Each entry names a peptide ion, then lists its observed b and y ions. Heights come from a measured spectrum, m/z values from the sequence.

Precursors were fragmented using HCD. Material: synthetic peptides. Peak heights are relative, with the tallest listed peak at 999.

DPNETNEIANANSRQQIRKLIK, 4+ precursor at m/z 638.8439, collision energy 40
* 147.113;110 = y(1)
* 213.087;130 = b(2)
* 260.197;50 = y(2)
* 327.130;160 = b(3)
* 373.281;30 = y(3)
* 456.173;100 = b(4)
* 547.329;20 = y(14)+++
* 557.220;30 = b(5)
* 635.409;30 = y(10)++
* 657.477;40 = y(5)
* 671.263;40 = b(6)
* 692.431;90 = y(11)++
* 727.949;180 = y(12)++
* 770.561;20 = y(6)
* 784.971;360 = y(13)++
* 800.306;60 = b(7)
* 820.489;999 = y(14)++
* 877.031;300 = y(15)++
* 941.553;170 = y(16)++
* 998.574;70 = y(17)++
* 1026.678;30 = y(8)
* 1049.098;40 = y(18)++

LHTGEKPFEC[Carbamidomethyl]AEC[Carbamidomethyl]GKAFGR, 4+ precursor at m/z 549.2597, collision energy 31
* 175.119;118 = y(1)
* 232.140;66 = y(2)
* 251.150;920 = b(2)
* 318.185;39 = y(6)++
* 347.178;39 = b(9)+++
* 352.198;79 = b(3)
* 379.209;131 = y(3)
* 398.200;184 = y(7)++
* 450.246;408 = y(4)
* 462.721;39 = y(8)++
* 498.240;66 = y(9)++
* 510.227;197 = y(13)+++
* 520.264;79 = b(9)++
* 538.262;79 = b(5)
* 552.926;92 = y(14)+++
* 578.255;289 = y(10)++
* 578.341;26 = y(5)
* 614.947;250 = y(16)+++
* 635.362;158 = y(6)
* 635.798;39 = b(11)++
* 642.777;184 = y(11)++
* 648.629;999 = y(17)+++
* 700.319;26 = b(12)++
* 716.311;158 = y(12)++
* 764.837;670 = y(13)++
* 795.393;131 = y(7)
* 924.436;66 = y(8)
* 995.473;39 = y(9)

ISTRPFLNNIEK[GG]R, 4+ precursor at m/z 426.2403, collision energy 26
* 175.119;60 = y(1)
* 201.123;80 = b(2)
* 273.653;10 = y(3)++
* 330.195;80 = y(4)++
* 351.700;40 = b(6)++
* 387.217;30 = y(5)++
* 408.242;40 = b(7)++
* 417.257;270 = y(2)
* 444.238;30 = y(6)++
* 458.272;20 = b(4)
* 465.264;170 = b(8)++
* 500.780;20 = y(7)++
* 501.279;40 = y(11)+++
* 509.947;10 = b(12)+++
* 522.285;280 = b(9)++
* 530.290;200 = y(12)+++
* 546.299;999 = y(3)
* 622.841;10 = y(9)++
* 659.383;120 = y(4)
* 702.393;130 = b(6)
* 773.426;60 = y(5)
* 815.477;50 = b(7)
* 887.469;20 = y(6)
* 929.520;70 = b(8)
* 1043.563;20 = b(9)

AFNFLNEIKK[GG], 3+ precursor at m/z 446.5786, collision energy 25
* 219.113;589 = b(2)
* 251.671;10 = y(3)++
* 261.156;220 = y(1)
* 333.156;200 = b(3)
* 373.214;70 = y(5)++
* 389.251;250 = y(2)
* 429.756;140 = y(6)++
* 480.224;80 = b(4)
* 502.335;280 = y(3)
* 503.290;330 = y(7)++
* 560.311;290 = y(8)++
* 593.308;30 = b(5)
* 631.377;310 = y(4)
* 633.846;50 = y(9)++
* 745.420;999 = y(5)
* 836.394;20 = b(7)
* 858.504;689 = y(6)
* 1005.573;120 = y(7)

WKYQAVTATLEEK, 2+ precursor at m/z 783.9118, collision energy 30
* 147.113;140 = y(1)
* 276.155;150 = y(2)
* 315.182;330 = b(2)
* 405.198;140 = y(3)
* 478.245;290 = b(3)
* 518.282;90 = y(4)
* 619.330;170 = y(5)
* 677.341;60 = b(5)
* 690.367;170 = y(6)
* 690.872;450 = y(12)++
* 710.859;70 = b(12)++
* 776.409;90 = b(6)
* 791.415;290 = y(7)
* 890.483;270 = y(8)
* 961.520;410 = y(9)
* 1089.579;340 = y(10)
* 1252.642;999 = y(11)

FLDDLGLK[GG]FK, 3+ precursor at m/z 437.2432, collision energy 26
* 147.113;110 = y(1)
* 261.160;250 = b(2)
* 268.663;60 = y(3)++
* 294.181;460 = y(2)
* 325.205;130 = y(4)++
* 353.716;90 = y(5)++
* 376.187;90 = b(3)
* 410.258;140 = y(6)++
* 467.771;30 = y(7)++
* 491.214;450 = b(4)
* 525.285;170 = y(8)++
* 536.319;999 = y(3)
* 581.827;150 = y(9)++
* 604.298;70 = b(5)
* 649.403;380 = y(4)
* 661.319;260 = b(6)
* 706.425;669 = y(5)
* 774.403;50 = b(7)
* 819.509;90 = y(6)
* 934.536;50 = y(7)
* 1049.563;50 = y(8)

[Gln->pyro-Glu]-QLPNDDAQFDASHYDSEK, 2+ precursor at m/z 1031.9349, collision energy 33
* 147.113;400 = y(1)
* 276.155;90 = y(2)
* 363.187;699 = y(3)
* 436.219;80 = b(4)
* 478.214;500 = y(4)
* 551.246;180 = b(5)
* 641.278;999 = y(5)
* 666.273;190 = b(6)
* 699.302;80 = y(12)++
* 737.310;130 = b(7)
* 756.815;120 = y(13)++
* 778.337;659 = y(6)
* 814.329;90 = y(14)++
* 865.369;519 = y(7)
* 919.877;360 = y(16)++
* 936.406;549 = y(8)
* 1051.433;619 = y(9)
* 1198.501;839 = y(10)
* 1326.560;250 = y(11)
* 1397.597;290 = y(12)
* 1512.624;120 = y(13)
* 1627.651;90 = y(14)

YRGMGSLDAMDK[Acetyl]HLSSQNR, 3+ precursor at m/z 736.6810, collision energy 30
* 175.119;110 = y(1)
* 289.162;30 = y(2)
* 421.217;470 = y(7)++
* 440.703;90 = b(8)++
* 504.252;200 = y(4)
* 506.270;619 = y(8)++
* 563.784;100 = y(9)++
* 591.284;979 = y(5)
* 629.304;80 = y(10)++
* 652.287;30 = b(6)
* 664.822;310 = y(11)++
* 684.308;40 = b(12)++
* 704.369;999 = y(6)
* 722.336;40 = y(12)++
* 752.837;539 = b(13)++
* 765.371;40 = b(7)
* 809.379;250 = b(14)++
* 841.427;519 = y(7)
* 852.895;90 = b(15)++
* 880.398;470 = b(8)
* 896.411;30 = b(16)++
* 944.936;80 = y(17)++
* 951.435;210 = b(9)
* 960.441;30 = b(17)++
* 1011.533;120 = y(8)
* 1017.462;30 = b(18)++
* 1082.476;70 = b(10)
* 1126.560;210 = y(9)
* 1197.503;609 = b(11)
* 1257.600;30 = y(10)
* 1367.608;360 = b(12)

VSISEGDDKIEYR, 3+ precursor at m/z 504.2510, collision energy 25
* 187.108;170 = b(2)
* 338.182;70 = y(2)
* 412.219;50 = y(6)++
* 467.225;30 = y(3)
* 498.243;110 = y(8)++
* 562.765;110 = y(9)++
* 580.309;30 = y(4)
* 606.281;799 = y(10)++
* 662.823;799 = y(11)++
* 706.339;999 = y(12)++
* 708.404;20 = y(5)
* 823.431;10 = y(6)
* 995.479;30 = y(8)
* 1124.522;10 = y(9)
* 1211.554;20 = y(10)

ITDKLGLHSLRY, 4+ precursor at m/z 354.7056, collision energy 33
* 182.081;30 = y(1)
* 330.166;20 = b(3)
* 338.182;549 = y(2)
* 360.213;20 = b(10)+++
* 394.724;40 = y(6)++
* 401.228;20 = y(10)+++
* 423.235;220 = y(7)++
* 434.910;40 = y(11)+++
* 451.266;170 = y(3)
* 458.261;30 = b(4)
* 479.777;260 = y(8)++
* 483.274;80 = b(9)++
* 538.298;999 = y(4)
* 543.825;180 = y(9)++
* 601.338;90 = y(10)++
* 628.366;40 = b(6)
* 675.357;460 = y(5)
* 788.441;60 = y(6)
* 845.463;470 = y(7)
* 958.547;200 = y(8)